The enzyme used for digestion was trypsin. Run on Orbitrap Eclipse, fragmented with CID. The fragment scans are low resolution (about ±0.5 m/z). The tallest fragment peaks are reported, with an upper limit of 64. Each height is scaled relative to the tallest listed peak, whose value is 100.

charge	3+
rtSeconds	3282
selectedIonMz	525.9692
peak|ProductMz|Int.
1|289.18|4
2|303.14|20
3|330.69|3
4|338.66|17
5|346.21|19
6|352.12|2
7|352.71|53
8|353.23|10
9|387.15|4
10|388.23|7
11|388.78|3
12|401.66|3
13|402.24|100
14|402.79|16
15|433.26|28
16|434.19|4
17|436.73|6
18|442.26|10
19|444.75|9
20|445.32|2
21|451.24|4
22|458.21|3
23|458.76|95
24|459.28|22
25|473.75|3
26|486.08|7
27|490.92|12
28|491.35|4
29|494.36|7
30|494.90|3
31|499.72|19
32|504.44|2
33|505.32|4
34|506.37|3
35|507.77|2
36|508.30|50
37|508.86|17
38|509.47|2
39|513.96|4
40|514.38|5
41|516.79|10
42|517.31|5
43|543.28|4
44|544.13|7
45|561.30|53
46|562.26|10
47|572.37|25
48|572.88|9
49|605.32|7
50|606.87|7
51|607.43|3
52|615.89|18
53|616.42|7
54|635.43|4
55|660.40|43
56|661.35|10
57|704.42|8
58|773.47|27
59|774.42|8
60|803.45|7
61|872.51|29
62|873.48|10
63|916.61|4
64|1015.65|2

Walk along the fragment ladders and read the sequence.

The precursor ion at m/z 525.9692 carries charge 3+, so its neutral mass is 1574.886 Da.

Series: y; read from: C-terminus; start: water plus a proton (19.018):
y2 289.18: +270.16 = maybe N + R; order not shown
y3 346.21: +57.03 = G
y4 433.26: +87.05 = S
y5 561.30: +128.04 = Q
y6 660.40: +99.10 = V
y7 773.47: +113.07 = L/I
y8 872.51: +99.04 = V
From the final y ion to the whole peptide (MH+): 703.38 = an unread stretch

Reading from the N-terminal end, the b series starts at a proton (1.007):
b1 442.26: +441.25 = H with the terminal +304.21
b2 605.32: +163.06 = Y
b3 704.42: +99.10 = V
b4 803.45: +99.03 = V
b5 916.61: +113.16 = L/I
b6 1015.65: +99.04 = V

So far the sequence reads [TMTpro]-HYVVLVQSG(270.16 Da), with masses in place of the unread parts. L = Leu or Ile.

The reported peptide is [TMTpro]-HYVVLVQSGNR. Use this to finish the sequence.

Gap 270.16 -> NR (270.144)
Whole peptide: calculated 1574.885 Da, measured 1574.886.

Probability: 99%
Interpreted peaks:
289.18: y2+
346.21: y3+
433.26: y4+
561.30: y5+
660.40: y6+
330.69: y6++
773.47: y7+
387.15: y7++
872.51: y8+
436.73: y8++
442.26: b1+
605.32: b2+
303.14: b2++
704.42: b3+
352.71: b3++
803.45: b4+
402.24: b4++
916.61: b5+
458.76: b5++
1015.65: b6+
508.30: b6++
572.37: b7++
615.89: b8++
543.28: y5-H2O+
434.19: y4+ isotope
562.26: y5+ isotope
661.35: y6+ isotope
774.42: y7+ isotope
873.48: y8+ isotope